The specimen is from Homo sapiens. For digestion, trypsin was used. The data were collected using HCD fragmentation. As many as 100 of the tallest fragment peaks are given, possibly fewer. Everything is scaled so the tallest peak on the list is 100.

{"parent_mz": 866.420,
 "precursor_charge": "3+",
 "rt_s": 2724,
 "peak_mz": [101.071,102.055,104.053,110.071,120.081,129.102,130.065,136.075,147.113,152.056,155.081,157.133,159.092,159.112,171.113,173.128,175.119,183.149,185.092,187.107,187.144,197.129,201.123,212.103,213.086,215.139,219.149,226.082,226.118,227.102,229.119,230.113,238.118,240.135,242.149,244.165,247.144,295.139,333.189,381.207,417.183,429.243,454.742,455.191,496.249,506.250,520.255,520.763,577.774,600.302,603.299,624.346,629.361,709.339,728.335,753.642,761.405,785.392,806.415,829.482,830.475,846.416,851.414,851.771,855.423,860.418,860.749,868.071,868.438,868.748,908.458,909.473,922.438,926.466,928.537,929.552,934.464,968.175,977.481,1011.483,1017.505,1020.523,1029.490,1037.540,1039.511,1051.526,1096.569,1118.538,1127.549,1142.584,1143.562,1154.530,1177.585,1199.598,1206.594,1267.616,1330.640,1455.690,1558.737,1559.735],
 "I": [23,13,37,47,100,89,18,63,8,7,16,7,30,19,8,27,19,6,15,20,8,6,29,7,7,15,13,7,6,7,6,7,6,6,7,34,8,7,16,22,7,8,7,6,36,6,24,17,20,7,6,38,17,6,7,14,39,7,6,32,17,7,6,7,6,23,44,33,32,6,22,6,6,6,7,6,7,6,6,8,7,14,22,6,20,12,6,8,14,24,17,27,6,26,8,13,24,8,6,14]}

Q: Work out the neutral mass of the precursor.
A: 2596.238 Da, obtained as 3 × (m/z − 1.00728).

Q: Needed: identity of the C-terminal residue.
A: That is arginine (R).

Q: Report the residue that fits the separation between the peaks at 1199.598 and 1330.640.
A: Spacing 131.042 -> methionine (M), residue mass 131.040.

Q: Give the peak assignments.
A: 101.071 [immonium Q], 102.055 [a1], 104.053 [immonium M], 110.071 [immonium H], 120.081 [immonium F], 136.075 [immonium Y], 171.113 [int IG], 173.128 [int SI-28], 175.119 [y1], 201.123 [int SI], 212.103 [int TQ-18], 226.082 [b2-18], 229.119 [int ID], 230.113 [int TQ], 333.189 [y3], 381.207 [y6(2+)], 454.742 [y7(2+)], 455.191 [b4-18], 496.249 [y4], 506.250 [b9-18(2+)], 520.255 [y8(2+)], 577.774 [y9(2+)], 600.302 [b11(2+)], 624.346 [y5], 728.335 [y12(2+)], 761.405 [y6], 785.392 [y20(3+)], 860.418 [p-18(3+)], 860.749 [p-17(3+)], 908.458 [y7], 1011.483 [b9-18], 1029.490 [b9], 1039.511 [y8], 1051.526 [b18(2+)], 1118.538 [y19-17(2+)], 1142.584 [b10], 1154.530 [y9], 1177.585 [y20(2+)], 1199.598 [b11], 1267.616 [y10], 1330.640 [b12], 1455.690 [y12], 1558.737 [b14]

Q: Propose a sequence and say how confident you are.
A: (ac)-SNTQAERSIIGMIDMFHKYTGR
Reliability: high, 99%
Runners-up: none